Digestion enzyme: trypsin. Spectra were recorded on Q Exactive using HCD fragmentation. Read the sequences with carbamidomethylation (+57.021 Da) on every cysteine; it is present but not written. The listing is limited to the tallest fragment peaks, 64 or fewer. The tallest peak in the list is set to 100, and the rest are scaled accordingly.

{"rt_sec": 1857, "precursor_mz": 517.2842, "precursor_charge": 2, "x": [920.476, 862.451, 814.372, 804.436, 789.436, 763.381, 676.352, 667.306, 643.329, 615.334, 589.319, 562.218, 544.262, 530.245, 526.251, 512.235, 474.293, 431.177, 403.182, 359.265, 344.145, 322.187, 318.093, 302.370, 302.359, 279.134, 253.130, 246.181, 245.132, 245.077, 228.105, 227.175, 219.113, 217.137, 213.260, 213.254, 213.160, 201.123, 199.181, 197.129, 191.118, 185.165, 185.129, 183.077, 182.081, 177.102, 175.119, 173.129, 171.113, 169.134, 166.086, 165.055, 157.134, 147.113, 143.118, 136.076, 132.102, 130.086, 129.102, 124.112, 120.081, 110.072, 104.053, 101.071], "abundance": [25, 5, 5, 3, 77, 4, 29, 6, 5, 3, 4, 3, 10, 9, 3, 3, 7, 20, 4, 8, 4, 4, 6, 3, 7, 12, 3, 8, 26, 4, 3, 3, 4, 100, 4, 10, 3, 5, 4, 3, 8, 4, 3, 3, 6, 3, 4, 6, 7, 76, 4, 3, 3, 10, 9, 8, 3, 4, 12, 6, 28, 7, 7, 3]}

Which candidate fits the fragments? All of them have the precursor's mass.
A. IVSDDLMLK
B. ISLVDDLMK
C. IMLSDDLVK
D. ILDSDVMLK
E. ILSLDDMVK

C, IMLSDDLVK. Matching b and y ions: 5 for A, 4 for B, 9 for C, 5 for D and 4 for E.

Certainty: 99%
Assignments: 217.137 a2, 789.436 y7, 676.352 y6, 245.132 b2, 920.476 y8, 431.177 int. LSDD, 129.102 y1-H2O, 147.113 y1, 359.265 y3, 246.181 y2, 474.293 y4, 104.053 imm. M, 318.093 int. SDD, 173.129 int. LS-CO, 201.123 int. LS, 589.319 y5, 130.086 y1-NH3, 185.165 int. LV-CO, 344.145 int. DDL, 213.160 int. LV